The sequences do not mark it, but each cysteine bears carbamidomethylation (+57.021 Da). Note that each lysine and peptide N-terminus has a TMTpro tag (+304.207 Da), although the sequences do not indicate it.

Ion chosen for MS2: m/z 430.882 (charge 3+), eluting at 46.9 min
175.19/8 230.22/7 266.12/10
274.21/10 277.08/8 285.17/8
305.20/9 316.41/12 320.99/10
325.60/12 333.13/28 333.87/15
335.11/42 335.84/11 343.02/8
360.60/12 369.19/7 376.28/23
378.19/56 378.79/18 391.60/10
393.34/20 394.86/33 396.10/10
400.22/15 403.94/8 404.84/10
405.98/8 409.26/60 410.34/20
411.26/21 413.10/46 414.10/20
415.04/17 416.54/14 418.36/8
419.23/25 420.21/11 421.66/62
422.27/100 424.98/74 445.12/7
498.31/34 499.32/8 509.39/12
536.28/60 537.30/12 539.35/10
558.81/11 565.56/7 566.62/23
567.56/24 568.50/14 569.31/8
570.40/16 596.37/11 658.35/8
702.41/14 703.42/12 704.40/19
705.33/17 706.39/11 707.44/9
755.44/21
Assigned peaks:
ion	m/z
y1	175.19
y2	274.21
y6-H2O 2+	369.19
b1	376.28
y6 2+	378.19
y3	411.26
precursor-H2O 3+	424.98
y4	498.31
y4 13C	499.32
b6 2+	509.39
b2	536.28
b2 13C	537.30
b7 2+	558.81
y5	658.35
y6	755.44
Peptide call: ACPCSHVR
Reliability: confident
Other contenders: -
Modifications: only the fixed ones; Chemical formula: C46[13C]7H88N16[15N]2O15S2; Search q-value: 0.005; Residues the ladder does not order: none

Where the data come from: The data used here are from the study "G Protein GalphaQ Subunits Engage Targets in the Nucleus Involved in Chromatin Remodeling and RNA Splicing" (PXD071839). Species: Homo sapiens. The sample: strain: HEK293A; material: cells; extract: streptavidin pulldown of biotinylated proteins; multiplexed conditions: Galphaq(Q209L)-TurboID, Galphaq(wild type)-TurboID, TurboID-CaaX control. The digesting enzyme was trypsin. MS2 spectra: CID, acquired on Orbitrap Fusion. MS2 resolution: low (0.5 m/z tolerance).